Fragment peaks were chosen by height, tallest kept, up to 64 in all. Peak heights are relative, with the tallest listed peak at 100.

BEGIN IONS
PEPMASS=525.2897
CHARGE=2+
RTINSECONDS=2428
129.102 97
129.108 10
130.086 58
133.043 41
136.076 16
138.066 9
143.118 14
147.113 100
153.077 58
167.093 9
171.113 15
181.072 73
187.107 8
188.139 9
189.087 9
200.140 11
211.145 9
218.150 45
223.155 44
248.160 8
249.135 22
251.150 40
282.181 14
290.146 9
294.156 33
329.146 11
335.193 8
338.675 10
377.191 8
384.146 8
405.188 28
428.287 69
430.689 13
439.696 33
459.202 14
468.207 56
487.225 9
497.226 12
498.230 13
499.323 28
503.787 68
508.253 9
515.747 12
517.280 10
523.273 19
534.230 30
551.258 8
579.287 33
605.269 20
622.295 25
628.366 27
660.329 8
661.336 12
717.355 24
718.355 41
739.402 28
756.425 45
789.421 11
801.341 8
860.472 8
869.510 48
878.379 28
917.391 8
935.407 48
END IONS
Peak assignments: y1 = 147.113; y2 = 218.150; y4 = 428.287; y5 = 499.323; y6 = 628.366; y7 = 756.425; y8 = 869.510; b1 = 181.072; b2 = 294.156; b4 = 551.258; b5 = 622.295; y1-H2O = 129.102; y1-NH3 = 130.086; y2-H2O = 200.140; y7-NH3 = 739.402; b3-NH3 = 405.188; b4-NH3 = 534.230; b5-NH3 = 605.269; a1 = 153.077; PL internal = 211.145; APL internal = 282.181; QEA internal = 329.146
Interpretation: [Carbamyl]-HIQEAPLAK
Confidence: 90%
Elemental formula: C46H76N14O14
Monoisotopic mass: 1048.5665 Da
Precursor mass error: -1.6 ppm
Explained intensity: 52%
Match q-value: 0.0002
Species: Trichoplusia ni
Precursor neutral mass: 1048.565 Da

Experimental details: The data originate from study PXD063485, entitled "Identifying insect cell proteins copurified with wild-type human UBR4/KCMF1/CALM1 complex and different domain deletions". Source organism: Trichoplusia ni. Sample conditions: strain: High Five cells; material: purified recombinant human UBR4/KCMF1/CALM1 complex with copurified insect proteins; extract: HisTrap affinity and size-exclusion purification. Proteins were proteolysed with trypsin. Measured on Orbitrap Exploris 480 (HCD).